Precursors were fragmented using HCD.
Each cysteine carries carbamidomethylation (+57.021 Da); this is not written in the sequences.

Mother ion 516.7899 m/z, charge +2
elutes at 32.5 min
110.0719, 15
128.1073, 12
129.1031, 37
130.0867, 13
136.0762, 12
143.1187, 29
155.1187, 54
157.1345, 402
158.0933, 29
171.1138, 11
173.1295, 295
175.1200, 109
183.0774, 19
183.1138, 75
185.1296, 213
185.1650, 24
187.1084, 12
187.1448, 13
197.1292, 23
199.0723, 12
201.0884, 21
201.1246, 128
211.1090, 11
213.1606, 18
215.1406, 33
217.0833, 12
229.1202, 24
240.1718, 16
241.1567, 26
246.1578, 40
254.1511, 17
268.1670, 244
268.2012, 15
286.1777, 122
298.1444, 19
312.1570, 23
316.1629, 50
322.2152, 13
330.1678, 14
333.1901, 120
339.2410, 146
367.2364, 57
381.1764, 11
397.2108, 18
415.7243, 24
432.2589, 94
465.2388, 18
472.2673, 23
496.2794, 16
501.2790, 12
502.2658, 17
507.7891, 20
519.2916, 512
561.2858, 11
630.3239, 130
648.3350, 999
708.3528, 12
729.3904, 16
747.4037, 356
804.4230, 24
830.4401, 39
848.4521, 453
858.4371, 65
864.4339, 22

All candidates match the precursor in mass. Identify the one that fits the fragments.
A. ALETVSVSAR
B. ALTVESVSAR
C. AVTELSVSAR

(B)
Matched b and y ions stand at 7 for A, 10 for B and 6 for C.

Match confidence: 0.99
Annotation:
y6+	648.3350
y5+	519.2916
y8+	848.4521
a2+	157.1345
y7+	747.4037
int. TV-CO	173.1295
b3-H2O+	268.1670
b2+	185.1296
y6-H2O+	630.3239
int. TV	201.1246
b3+	286.1777
y3+	333.1901
y1+	175.1200
y4+	432.2589
int. TV-H2O	183.1138
b4-H2O+	367.2364
y3-NH3+	316.1629
y2+	246.1578
y8-H2O+	830.4401
int. LT	215.1406
y1-NH3+	158.0933
int. VE	229.1202
y8-H2O++	415.7243
int. LT-H2O	197.1292
y9-H2O++	472.2673
int. TVE-H2O	312.1570
precursor-H2O++	507.7891
y5-NH3+	502.2658
b5-H2O+	496.2794
y7-H2O+	729.3904
int. TVE	330.1678
int. LT-CO	187.1448
int. ES-H2O	199.0723
int. ES	217.0833
y5-H2O+	501.2790
int. SV	187.1084
int. VE-H2O	211.1090